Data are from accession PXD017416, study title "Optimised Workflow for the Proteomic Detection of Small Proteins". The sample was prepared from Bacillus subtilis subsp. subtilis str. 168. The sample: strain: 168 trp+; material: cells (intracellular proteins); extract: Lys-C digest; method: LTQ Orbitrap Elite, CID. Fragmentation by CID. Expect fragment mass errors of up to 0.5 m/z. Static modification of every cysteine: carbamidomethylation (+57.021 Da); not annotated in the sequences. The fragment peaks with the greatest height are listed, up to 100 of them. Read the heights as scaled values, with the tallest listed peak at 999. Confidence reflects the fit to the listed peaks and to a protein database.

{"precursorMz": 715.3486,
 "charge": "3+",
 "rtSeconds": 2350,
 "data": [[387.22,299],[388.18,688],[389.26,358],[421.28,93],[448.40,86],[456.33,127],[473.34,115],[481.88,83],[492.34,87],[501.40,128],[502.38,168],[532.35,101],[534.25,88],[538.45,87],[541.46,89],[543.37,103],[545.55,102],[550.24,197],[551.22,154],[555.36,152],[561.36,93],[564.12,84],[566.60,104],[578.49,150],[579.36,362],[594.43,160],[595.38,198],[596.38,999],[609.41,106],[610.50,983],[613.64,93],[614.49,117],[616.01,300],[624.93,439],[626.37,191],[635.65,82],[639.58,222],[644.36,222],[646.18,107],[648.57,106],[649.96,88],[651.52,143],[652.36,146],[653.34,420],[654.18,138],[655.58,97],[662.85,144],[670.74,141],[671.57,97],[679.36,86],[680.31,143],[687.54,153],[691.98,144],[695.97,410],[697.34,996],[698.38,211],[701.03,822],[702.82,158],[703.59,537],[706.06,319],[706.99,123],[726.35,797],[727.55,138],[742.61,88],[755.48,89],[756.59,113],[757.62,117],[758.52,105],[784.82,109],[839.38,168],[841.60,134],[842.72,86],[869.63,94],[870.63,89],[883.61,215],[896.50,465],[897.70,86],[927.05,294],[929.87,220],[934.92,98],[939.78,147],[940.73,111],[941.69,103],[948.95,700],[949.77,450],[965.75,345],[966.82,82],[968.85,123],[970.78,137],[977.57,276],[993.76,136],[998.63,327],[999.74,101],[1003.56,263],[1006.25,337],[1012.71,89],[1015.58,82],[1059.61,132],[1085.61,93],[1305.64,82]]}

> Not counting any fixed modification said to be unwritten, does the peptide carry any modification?
Nope.

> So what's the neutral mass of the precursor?
From (m/z − 1.00728) × 3 we get 2143.024 Da.

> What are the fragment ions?
b8^2 at 421.28, b5 at 473.34, y5 at 492.34, b10^2 at 543.37, b11-H2O^2 at 616.01, b11^2 at 624.93, y12^2 or b18^3 at 652.36, b12^2 at 653.34, y7 at 726.35, y7 13C at 727.55, y8 at 839.38, b8 at 841.60, b8 13C at 842.72, b16^2 at 883.61, y9 at 896.50, b17^2 at 927.05, b18^2 at 977.57, y18^2 at 993.76, b19^2 at 1006.25, y10 at 1059.61, b10 at 1085.61, b12 at 1305.64

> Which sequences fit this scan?
GTQGERIVEDYGIPHISTGD (99%)

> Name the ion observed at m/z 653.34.
Ion: b12^2. m/z: 653.34. Corresponds to the first 12 residues (GTQGERIVEDYG), charge 2+.

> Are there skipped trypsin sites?
The number of missed sites is 1: after R6.

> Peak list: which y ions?
y5, y7, y8, y9, y10 and y18.

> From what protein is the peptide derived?
Adenylate kinase (adk, P16304), residues 14 to 33.